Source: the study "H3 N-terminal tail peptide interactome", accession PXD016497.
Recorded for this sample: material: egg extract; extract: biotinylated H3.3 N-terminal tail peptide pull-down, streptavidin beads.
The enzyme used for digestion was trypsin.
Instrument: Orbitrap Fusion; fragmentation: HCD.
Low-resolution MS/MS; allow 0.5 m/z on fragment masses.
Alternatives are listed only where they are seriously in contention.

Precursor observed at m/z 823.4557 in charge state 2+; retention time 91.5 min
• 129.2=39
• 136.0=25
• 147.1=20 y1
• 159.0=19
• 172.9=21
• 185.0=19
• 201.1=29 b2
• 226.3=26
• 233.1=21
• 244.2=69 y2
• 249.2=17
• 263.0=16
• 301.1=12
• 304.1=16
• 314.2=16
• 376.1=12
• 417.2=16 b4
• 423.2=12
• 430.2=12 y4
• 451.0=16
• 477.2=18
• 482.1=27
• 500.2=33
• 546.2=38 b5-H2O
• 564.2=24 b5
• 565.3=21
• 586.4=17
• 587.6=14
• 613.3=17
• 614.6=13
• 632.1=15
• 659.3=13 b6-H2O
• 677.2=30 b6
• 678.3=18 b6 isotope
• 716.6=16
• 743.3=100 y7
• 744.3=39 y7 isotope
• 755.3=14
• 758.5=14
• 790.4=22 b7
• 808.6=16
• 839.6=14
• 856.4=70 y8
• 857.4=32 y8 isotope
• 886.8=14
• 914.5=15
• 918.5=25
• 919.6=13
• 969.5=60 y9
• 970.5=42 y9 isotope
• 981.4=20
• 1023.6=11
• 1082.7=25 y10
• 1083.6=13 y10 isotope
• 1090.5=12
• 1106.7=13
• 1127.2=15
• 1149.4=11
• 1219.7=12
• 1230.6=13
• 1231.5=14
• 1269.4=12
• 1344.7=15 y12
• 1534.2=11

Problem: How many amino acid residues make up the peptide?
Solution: Number of residues: 15.

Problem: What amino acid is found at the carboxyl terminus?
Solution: Lysine [K].

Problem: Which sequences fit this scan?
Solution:
  ISTDFLLLPTDSVPK (confidence 99%)

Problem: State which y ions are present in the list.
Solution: y1, y2, y4, y7, y8, y9, y10 and y12.